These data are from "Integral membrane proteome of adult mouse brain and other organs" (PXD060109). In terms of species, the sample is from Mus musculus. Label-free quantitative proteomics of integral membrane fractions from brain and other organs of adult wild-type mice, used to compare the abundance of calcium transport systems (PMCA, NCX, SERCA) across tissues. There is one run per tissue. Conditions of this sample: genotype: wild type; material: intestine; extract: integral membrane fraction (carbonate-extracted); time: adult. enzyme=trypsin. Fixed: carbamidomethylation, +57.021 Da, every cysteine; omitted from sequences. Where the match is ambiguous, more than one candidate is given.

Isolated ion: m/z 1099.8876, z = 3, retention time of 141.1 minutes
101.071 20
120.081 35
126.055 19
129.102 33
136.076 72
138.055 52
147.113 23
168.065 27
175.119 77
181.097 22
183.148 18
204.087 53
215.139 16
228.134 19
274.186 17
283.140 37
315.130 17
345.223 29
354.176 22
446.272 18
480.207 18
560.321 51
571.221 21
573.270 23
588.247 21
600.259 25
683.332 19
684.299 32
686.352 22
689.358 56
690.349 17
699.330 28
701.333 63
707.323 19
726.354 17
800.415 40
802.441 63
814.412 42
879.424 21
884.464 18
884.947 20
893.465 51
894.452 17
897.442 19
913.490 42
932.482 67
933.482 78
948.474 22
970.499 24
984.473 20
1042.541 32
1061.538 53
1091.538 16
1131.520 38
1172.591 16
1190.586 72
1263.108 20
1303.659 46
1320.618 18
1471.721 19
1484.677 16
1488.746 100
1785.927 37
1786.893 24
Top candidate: QADCILIVGLGDQEPTVGQLEQMLENTAVR (very strong)
Modified residues: only the fixed ones
Precursor error: +0.9 ppm
Matched intensity: 53%
Bond coverage: 19 of 29
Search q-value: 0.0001
Observed mass: 3296.641 Da
Fragment annotation: y1+ 175.119, y2+ 274.186, y3+ 345.223, y4+ 446.272, y5+ 560.321, y6+ 689.358, y7+ 802.441, y8+ 933.482, y9+ 1061.538, y10+ 1190.586, y11+ 1303.659, y13+ 1488.746, y16+ 1785.927, y16++ 893.465, b3+ 315.130, b5+ 588.247, b6+ 701.333, b7+ 814.412, b8+ 913.490, b9+ 970.499, y10-H2O+ 1172.591, y13-NH3+ 1471.721, y16-H2O++ 884.464, y16-NH3++ 884.947, b5-NH3+ 571.221, b6-NH3+ 684.299, a1+ 101.071, internal-GLG 228.134